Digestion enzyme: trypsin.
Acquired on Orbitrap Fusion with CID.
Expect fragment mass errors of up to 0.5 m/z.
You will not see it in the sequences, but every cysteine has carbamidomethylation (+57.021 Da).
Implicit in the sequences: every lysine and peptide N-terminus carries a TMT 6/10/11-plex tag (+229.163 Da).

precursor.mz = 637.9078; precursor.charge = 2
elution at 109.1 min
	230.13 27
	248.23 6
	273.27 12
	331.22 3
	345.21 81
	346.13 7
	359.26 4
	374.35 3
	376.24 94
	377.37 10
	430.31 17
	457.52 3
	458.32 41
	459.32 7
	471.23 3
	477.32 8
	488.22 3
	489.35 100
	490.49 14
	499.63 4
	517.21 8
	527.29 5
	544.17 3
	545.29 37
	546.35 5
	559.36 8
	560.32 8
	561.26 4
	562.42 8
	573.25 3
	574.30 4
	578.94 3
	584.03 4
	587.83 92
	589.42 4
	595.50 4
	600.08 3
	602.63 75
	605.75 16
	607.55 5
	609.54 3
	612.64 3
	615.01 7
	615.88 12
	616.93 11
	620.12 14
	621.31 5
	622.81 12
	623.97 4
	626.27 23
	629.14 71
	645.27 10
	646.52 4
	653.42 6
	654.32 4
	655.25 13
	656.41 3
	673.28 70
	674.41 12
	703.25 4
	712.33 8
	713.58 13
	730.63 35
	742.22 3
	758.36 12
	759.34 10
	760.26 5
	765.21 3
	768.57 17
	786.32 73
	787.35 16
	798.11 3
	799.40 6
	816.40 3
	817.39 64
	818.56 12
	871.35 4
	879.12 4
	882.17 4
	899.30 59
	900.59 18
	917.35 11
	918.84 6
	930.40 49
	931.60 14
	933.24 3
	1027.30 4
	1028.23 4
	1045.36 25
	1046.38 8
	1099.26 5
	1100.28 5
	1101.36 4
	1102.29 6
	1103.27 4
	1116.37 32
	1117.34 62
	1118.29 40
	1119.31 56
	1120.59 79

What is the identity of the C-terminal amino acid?
K, that is, lysine.

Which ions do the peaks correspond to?
y2 489.35
y1 376.24
b1 345.21
y3 602.63
b5 786.32
precursor-H2O^2+ 629.14
b4 673.28
y5 817.39
b6 899.30
y6 930.40
b2 458.32
b3 545.29
y4 730.63
a2 430.31
b5 M+1 787.35
y2 M+1 490.49
y6 M+1 931.60
b4-H2O 655.25
y5 M+1 818.56
b4 M+1 674.41
y1 M+1 377.37
a3 517.21
b2 M+1 459.32
y5-H2O 799.40
b3-H2O 527.29
b3 M+1 546.35
y1-NH3 359.26

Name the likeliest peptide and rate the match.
{"DLSQILK": "confident, 99%"}

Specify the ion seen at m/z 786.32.
What appears at m/z 786.32 is b5, namely the first 5 residues (DLSQI), charge 1+.

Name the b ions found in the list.
b1, b2, b3, b4, b5 and b6.